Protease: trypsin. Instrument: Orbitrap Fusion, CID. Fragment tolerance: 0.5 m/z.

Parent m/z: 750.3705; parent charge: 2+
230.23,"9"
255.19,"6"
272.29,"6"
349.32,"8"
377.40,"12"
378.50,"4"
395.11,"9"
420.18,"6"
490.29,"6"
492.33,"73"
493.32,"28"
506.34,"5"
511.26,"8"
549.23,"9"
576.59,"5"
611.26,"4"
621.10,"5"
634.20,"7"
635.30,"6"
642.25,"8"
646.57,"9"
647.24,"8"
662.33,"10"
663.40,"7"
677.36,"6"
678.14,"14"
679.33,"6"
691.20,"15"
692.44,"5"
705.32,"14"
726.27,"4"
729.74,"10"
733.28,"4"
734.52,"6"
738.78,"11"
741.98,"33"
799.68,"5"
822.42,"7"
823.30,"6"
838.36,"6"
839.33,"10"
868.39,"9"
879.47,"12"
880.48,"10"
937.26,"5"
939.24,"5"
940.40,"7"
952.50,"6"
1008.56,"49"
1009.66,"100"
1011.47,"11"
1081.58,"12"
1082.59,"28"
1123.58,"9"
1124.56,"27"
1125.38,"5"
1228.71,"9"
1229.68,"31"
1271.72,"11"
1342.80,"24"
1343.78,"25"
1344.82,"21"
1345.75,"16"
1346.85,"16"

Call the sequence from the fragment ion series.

The precursor is at m/z 750.3705, its charge is 2+, and its neutral mass is 1498.726 Da.

From a start of water plus a proton (19.018), the y ions read from the C-terminal end:
y2 272.29: +253.27 = maybe P + R; order not shown
y4 490.29: +218.00 = maybe A + F, or A + M(+15.99), or M + S; order not shown
y(n) 838.36: +348.07 = a gap that this step does not resolve
y(n) 1008.56: +170.20 = maybe A + V, or G + L/I; order not shown
y(n) 1123.58: +115.02 = D
Spacing between the final y ion and MH+: 376.15 = F with the terminal +229.16

b ladder, read from the N-terminal end, beginning with a proton (1.007):
b1 377.40: +376.39 = F with the terminal +229.16
b2 492.33: +114.93 = D
b3 549.23: +56.90 = G
b4 662.33: +113.10 = L/I
b5 822.42: +160.09 = C(+57.02)
b6 879.47: +57.05 = G
b8 1081.58: +202.11 = maybe A + M, or D + S, or T + T; order not shown
b9 1228.71: +147.13 = F
MH+ less water exceeds the last b ion by 253.01, corresponding to maybe P + R; order not shown

From b 879.47, y 490.29 and the neutral mass: 130.98 = M
From b 1081.58, y 490.29 and the neutral mass: 71.13 = A

These singly charged ions give only part of the sequence: (tmt)-FDGLC(cam)GMAF{253.27}. L is written for L/I.

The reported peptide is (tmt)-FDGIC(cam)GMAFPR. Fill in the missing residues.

253.27 = PR (calculated 253.154)
Total: 1498.726 Da calculated, 1498.726 Da from the precursor.

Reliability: 0.99
Marked peaks: y(2)-NH3+ 255.19 | y(2)+ 272.29 | a(1)+ 349.32 | b(1)+ 377.40 | b(1)+ isotope 378.50 | y(4)+ 490.29 | b(2)+ 492.33 | b(2)+ isotope 493.32 | b(3)+ 549.23 | b(4)+ 662.33 | b(5)+ 822.42 | y(7)+ 838.36 | b(6)+ 879.47 | y(9)+ 1008.56 | b(8)+ 1081.58 | y(10)+ 1123.58 | b(9)+ 1228.71